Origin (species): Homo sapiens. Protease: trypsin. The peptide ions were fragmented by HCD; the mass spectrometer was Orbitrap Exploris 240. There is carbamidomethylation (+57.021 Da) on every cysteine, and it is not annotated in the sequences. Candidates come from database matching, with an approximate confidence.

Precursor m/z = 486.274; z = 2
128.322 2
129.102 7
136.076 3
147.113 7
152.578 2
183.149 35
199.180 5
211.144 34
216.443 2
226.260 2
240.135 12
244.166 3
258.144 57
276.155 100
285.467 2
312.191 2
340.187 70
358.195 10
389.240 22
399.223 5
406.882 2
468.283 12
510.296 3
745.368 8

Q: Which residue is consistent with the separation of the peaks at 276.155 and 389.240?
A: Observed difference: 113.085. Matching residue: leucine or isoleucine (L/I). Residue mass: 113.084.

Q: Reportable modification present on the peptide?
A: None.

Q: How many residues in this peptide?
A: Residue count: 8.

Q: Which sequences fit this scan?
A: KEEPVLEK [90%]

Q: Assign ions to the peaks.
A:
mz,ion
147.113,y1
276.155,y2
389.240,y3
258.144,b2
129.102,y1-H2O
240.135,b2-H2O
340.187,b6-NH3^2

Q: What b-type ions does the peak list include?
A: b2.

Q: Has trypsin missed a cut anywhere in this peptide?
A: 1 missed, following K1.